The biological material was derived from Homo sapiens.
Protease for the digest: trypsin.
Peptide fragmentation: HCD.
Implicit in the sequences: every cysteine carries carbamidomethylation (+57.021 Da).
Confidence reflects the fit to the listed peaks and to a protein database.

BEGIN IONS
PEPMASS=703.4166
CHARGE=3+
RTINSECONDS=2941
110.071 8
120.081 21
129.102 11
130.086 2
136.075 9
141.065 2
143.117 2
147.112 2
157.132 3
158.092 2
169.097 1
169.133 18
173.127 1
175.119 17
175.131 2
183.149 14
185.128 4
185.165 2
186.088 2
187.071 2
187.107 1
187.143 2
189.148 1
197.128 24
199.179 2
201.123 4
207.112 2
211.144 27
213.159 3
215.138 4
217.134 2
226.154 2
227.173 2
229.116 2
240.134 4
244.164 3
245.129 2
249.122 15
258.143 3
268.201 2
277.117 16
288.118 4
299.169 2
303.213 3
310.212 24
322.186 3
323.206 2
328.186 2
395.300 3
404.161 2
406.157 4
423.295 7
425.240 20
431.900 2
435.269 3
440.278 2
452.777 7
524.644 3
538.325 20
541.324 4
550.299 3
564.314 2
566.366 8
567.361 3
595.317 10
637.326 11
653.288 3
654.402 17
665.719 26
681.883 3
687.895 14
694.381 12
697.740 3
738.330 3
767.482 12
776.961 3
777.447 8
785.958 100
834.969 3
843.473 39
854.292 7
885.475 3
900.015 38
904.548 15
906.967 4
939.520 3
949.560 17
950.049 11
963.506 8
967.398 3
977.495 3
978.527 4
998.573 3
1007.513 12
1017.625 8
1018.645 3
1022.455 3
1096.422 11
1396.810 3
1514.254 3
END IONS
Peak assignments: 110.071 = imm H | 158.092 = y1-NH3 | 169.097 = int VS-H2O | 169.133 = int PV-CO | 175.119 = y1 | 183.149 = a2 | 185.165 = int VL-CO | 187.107 = int VS | 187.143 = int LT-CO | 197.128 = int PV | 199.179 = int IL-CO | 201.123 = int LD-CO | 211.144 = b2 | 213.159 = int VL | 215.138 = int LT | 227.173 = int IL | 229.116 = int LD | 303.213 = y2 | 310.212 = b3 | 328.186 = int VLD | 395.300 = a4 | 423.295 = b4 | 425.240 = int PVLD | 440.278 = y3 | 452.777 = y7++ | 538.325 = b5 | 541.324 = y4 | 654.402 = y5 | 665.719 = y18+++ | 687.895 = y12++ | 697.740 = prec-NH3+++ | 767.482 = y6 | 776.961 = y14-H2O++ | 777.447 = y14-NH3++ | 785.958 = y14++ | 834.969 = y15-NH3++ | 843.473 = y15++ | 900.015 = y16++ | 904.548 = y7 | 949.560 = y17++ | 1017.625 = y8
Top candidate: LPVLDPVSGNVLHILTHKR
Certainty: confident, 99%
Could also be: none
Formula: C96H162N28O25
Calculated mass: 2107.2266 Da
Intensity explained: 66%
Bond coverage: 14 of 18
Protein's organism: Homo sapiens
Precursor neutral mass: 2107.228 Da
Order taken from the database: P6-V7, S8-V11